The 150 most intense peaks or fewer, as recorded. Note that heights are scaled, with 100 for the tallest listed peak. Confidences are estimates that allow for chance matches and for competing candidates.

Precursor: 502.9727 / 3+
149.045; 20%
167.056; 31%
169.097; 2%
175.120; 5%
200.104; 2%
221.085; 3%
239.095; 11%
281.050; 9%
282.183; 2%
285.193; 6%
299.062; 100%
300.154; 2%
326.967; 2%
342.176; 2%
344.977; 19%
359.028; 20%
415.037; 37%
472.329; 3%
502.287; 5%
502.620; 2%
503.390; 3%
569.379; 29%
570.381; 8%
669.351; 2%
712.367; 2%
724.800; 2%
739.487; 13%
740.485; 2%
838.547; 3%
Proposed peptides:
- AAQALDVVGLPAIIR (0.90)
Modifications: none
Formula: C68H119N19O19
Error: +2.2 ppm
Explained intensity: 21%
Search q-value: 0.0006
From protein: Carbamoyl phosphate synthase large chain (carB, Q57C24)
Protein's organism: Brucella abortus
Neutral mass: 1505.896 Da
Order not fixed by the main ion series: A1-A4, L5-V7, G9-L10, A12-I14
Marked peaks: 175.12 [y1]; 285.19 [y5++]; 342.18 [b4]; 472.33 [y4]; 569.38 [y5]; 570.38 [y5 isotope]; 669.35 [b7]; 739.49 [y7]; 740.49 [y7 isotope]; 838.55 [y8]

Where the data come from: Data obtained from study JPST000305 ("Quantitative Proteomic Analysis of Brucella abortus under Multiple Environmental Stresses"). The material is from Brucella abortus. Conditions of this sample: strain: 104-M; material: cells. enzyme=trypsin. Instrument | Q Exactive.